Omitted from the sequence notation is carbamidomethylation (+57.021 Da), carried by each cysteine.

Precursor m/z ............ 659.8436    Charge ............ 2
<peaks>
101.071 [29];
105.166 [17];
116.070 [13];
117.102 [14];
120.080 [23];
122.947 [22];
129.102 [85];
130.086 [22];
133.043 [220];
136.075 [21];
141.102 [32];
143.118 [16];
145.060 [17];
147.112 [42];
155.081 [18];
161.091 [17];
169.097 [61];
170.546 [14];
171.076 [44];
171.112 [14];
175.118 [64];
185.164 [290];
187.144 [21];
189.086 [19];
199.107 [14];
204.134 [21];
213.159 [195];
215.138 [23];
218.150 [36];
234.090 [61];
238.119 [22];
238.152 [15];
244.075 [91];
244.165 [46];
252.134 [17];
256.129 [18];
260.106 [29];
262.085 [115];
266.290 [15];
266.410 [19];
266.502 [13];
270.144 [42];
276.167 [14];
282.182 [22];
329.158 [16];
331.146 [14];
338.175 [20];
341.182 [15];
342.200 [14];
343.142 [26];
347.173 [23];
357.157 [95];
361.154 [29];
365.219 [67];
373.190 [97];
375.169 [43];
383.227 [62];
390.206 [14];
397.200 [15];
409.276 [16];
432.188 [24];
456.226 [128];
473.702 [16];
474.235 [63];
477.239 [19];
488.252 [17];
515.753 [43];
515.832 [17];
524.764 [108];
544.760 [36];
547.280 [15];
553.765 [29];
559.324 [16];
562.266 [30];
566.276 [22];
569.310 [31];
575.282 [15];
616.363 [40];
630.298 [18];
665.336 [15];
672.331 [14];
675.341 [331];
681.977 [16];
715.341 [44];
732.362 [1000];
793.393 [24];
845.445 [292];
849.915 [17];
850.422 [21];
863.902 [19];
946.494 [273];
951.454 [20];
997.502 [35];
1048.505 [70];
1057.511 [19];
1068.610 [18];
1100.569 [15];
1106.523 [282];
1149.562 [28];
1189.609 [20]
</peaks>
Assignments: 133.043 imm. C(cam) | 143.118 internal IG-CO | 155.081 internal GP | 161.091 internal TS-CO | 171.076 internal TS-H2O | 171.112 internal IG | 175.118 y1 | 185.164 a2 | 187.144 internal TI-CO | 189.086 internal TS | 199.107 internal PT | 213.159 b2 | 215.138 internal TI | 234.090 internal CT-CO | 238.119 internal GPT-H2O | 244.075 internal CT-H2O | 256.129 internal GPT | 260.106 internal VC | 262.085 internal CT | 276.167 y2 | 338.175 y6++ | 343.142 internal VCT-H2O | 357.157 internal CTI-H2O | 361.154 internal VCT | 373.190 b3 | 375.169 internal CTI | 390.206 y3 | 432.188 internal CTIG | 456.226 b4-H2O | 474.235 b4 | 477.239 y4 | 544.760 y10-H2O++ | 553.765 y10++ | 569.310 b5-H2O | 675.341 y6 | 715.341 y7-NH3 | 732.362 y7 | 845.445 y8 | 946.494 y9 | 1106.523 y10
Proposed sequence: IVCTIGPTSNTR [secure, 99%]
Modifications: only the fixed ones
Molecular formula: C54H95N17O19S
Monoisotopic mass: 1317.6711 Da
Explained intensity: 72%
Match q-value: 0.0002
Protein: Pyruvate kinase (Mp_7g00420, A0AAF6BUR0)
Residues whose order the peaks leave open: I1-V2, P7-T8

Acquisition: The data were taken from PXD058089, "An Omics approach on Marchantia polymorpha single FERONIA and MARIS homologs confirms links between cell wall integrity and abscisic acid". Origin (species): Marchantia polymorpha. Recorded for this sample: run type: fraction series; material: thallus with rhizoids; pooled conditions: Tak-1, Tak-2, Mpfer-1, Mpmri-1; extract: strong cation exchange fractionation; fraction: SCX fraction 6. Proteins were proteolysed with trypsin. Acquired on Q Exactive Plus with HCD.